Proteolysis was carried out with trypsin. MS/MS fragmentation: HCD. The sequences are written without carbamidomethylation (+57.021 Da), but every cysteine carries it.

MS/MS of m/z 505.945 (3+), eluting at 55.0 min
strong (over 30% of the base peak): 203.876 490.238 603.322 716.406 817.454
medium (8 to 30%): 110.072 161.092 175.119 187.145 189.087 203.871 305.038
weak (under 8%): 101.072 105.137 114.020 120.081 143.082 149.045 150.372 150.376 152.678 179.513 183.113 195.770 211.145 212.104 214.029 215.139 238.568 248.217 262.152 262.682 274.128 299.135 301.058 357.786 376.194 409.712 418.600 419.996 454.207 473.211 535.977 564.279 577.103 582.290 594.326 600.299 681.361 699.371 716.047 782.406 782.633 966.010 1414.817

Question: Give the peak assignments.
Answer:
ion	m/z
y1	175.119
y2	262.152
y3	376.194
y4	490.238
y5	603.322
y6	716.406
y7	817.454
b2	189.087
b6	600.299
b7	699.371
y4-NH3	473.211
b6-H2O	582.290
b7-H2O	681.361
b8-H2O	782.406
a2	161.092
int(TI-CO)	187.145
int(PN)	212.104
int(TI)	215.139
int(SPN)	299.135

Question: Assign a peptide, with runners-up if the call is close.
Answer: TSPNSLVTILNNSR 99%

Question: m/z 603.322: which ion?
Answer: m/z 603.322 = y5; the last 5 residues (LNNSR), charge 1+.